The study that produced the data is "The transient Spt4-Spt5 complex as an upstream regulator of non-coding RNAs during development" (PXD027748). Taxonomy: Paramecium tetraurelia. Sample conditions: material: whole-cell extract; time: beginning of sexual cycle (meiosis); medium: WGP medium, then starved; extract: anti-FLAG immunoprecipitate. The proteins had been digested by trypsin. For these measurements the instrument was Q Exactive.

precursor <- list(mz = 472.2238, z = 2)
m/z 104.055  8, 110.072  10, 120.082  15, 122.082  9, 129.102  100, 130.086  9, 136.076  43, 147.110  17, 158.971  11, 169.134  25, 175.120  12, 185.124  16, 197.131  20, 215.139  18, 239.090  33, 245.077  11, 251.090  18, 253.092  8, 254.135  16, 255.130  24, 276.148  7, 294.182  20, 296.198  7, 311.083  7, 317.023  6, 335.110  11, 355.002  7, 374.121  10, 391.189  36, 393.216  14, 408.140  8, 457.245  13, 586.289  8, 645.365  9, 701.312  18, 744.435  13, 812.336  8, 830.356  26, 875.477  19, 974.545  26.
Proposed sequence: IEDEYFK
Probability: 99%
Modifications: none; Theoretical neutral mass: 942.4335 Da; Backbone bonds with an ion: 6 of 6; Order taken from the database: none
Interpreted peaks: imm(F) = 120.08 | y(1)-H2O = 129.10 | y(1)-NH3 = 130.09 | imm(Y) = 136.08 | y(1) = 147.11 | a(2) = 215.14 | y(2) = 294.18 | internal EDE = 374.12 | internal DEY = 408.14 | y(3) = 457.25 | y(4) = 586.29 | y(5) = 701.31 | y(6)-H2O = 812.34 | y(6) = 830.36